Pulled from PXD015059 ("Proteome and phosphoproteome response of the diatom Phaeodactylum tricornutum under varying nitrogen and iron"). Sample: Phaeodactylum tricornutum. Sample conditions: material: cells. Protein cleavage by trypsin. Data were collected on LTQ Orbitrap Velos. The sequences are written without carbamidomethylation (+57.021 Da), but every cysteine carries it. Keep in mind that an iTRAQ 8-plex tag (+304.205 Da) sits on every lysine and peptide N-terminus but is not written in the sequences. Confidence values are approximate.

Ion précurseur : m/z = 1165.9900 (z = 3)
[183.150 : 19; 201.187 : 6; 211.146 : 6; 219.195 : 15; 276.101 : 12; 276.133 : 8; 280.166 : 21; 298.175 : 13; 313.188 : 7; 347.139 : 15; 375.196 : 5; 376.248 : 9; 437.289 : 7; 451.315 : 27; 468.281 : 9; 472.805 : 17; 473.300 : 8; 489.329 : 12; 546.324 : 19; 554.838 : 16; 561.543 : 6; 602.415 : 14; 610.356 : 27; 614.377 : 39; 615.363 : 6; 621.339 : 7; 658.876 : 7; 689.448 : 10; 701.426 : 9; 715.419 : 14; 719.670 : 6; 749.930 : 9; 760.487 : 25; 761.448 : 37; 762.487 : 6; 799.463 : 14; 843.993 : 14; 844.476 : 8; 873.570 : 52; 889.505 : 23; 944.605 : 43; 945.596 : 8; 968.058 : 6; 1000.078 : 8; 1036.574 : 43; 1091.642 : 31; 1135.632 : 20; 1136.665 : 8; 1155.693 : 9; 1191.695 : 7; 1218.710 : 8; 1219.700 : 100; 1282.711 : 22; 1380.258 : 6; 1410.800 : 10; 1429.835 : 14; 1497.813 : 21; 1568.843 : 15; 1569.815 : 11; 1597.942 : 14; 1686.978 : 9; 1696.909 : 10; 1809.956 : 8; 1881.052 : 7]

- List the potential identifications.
  ALLSAIAM[Oxidation]QPISVAIQASQFVFQFYK (confidence 99%)

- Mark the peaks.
  276.101	internal M[Oxidation]Q
276.133	internal QF
280.166	internal PIS-H2O
298.175	internal PIS
313.188	internal AIQ
347.139	internal AM[Oxidation]Q
376.248	b1
451.315	y1
468.281	internal PISVA
489.329	b2
602.415	b3
614.377	y2
689.448	b4
760.487	b5
761.448	y3
873.570	b6
889.505	y4
944.605	b7
1036.574	y5
1091.642	b8
1135.632	y6
1155.693	b9-CH4SO
1219.700	b9
1282.711	y7
1429.835	b11
1497.813	y9
1568.843	y10
1597.942	b13-H2O
1686.978	b14
1696.909	y11
1809.956	y12

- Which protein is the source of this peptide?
  Cysteine protease (PHATRDRAFT_25433, B7FSZ7), residues 259 to 284.